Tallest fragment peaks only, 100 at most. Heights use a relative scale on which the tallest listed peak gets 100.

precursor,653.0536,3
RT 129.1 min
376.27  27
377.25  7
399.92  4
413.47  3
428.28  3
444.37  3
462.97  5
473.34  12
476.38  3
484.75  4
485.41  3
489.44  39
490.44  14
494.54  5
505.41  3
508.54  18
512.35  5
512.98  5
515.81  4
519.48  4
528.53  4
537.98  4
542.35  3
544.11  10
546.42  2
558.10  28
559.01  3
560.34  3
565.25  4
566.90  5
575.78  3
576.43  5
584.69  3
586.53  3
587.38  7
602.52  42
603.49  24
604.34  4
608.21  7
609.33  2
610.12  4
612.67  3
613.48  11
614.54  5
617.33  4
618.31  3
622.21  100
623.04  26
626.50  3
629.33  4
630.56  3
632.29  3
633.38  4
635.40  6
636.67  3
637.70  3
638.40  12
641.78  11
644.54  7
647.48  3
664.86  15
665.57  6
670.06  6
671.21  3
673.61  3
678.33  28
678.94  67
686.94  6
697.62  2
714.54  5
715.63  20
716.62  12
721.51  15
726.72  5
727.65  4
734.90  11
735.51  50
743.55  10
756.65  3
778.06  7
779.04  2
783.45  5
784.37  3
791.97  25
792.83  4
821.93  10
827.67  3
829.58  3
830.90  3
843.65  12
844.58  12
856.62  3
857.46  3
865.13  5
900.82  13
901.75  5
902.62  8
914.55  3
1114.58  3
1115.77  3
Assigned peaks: 376.27: y1 | 476.38: b2 | 489.44: y2 | 490.44: y2 isotope | 508.54: b7 2+ | 558.10: b8 2+ | 602.52: y3 | 613.48: b3 | 614.54: b3 isotope | 622.21: b9 2+ | 678.33: b10 2+ | 715.63: y4 | 716.62: y4 isotope | 734.90: b11 2+ | 843.65: y5 | 1114.58: b8
Peptide: (+229.16)-FVHGQGC(+57.02)VQIILK(+229.16) (99%)
Modifications: a TMT 6/10/11-plex tag on the N-terminus, carbamidomethylation on C7 and a TMT 6/10/11-plex tag on K13
Formula: C84[13C]8H151N21[15N]2O21S
Precursor mass error: +0.3 ppm
Matched intensity: 39%
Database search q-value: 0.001
Protein: 1-phosphatidylinositol 3-phosphate 5-kinase (PIKFYVE, Q9Y2I7)
Residues: 1285-1297
Measured neutral mass: 1956.139 Da

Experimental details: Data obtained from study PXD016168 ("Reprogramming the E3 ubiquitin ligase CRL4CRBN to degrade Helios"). The sample was prepared from Homo sapiens. Sample details: run type: fraction series; strain: Jurkat; material: cells; health: T-cell acute lymphoblastic leukemia cell line; time: 4 hours; tmt channels: vehicle (DMSO) x3, ALV1 1 µM, ALV2 1 µM; fraction: 21. Proteins were proteolysed with trypsin. Setup: Orbitrap Fusion Lumos, CID. Fragment tolerance: 0.5 m/z.